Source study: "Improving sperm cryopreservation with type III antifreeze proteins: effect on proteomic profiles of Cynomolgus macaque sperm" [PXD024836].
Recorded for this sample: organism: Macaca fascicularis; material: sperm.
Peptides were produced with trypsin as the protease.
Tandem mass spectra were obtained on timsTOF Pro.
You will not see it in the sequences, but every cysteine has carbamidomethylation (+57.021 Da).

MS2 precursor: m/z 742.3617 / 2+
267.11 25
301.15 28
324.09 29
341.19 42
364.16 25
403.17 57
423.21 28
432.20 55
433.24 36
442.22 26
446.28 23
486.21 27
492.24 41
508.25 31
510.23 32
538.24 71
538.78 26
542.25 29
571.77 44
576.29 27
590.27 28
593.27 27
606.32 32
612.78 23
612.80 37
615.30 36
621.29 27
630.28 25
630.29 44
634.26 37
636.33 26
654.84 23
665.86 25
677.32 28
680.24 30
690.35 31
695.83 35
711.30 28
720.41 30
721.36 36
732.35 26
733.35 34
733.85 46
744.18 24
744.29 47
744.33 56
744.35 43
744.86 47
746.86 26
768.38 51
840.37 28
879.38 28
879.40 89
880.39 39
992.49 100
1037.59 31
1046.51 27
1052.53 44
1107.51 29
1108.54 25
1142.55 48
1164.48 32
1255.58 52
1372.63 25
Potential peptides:
- KTFDLYANVRPC (60%)
Peaks accounted for: 432.20 y3, 879.40 y7, 992.49 y8, 1107.51 y9, 492.24 b4, 768.38 b6, 1052.53 b9, 733.35 prec-H2O²⁺, 733.85 prec-NH3²⁺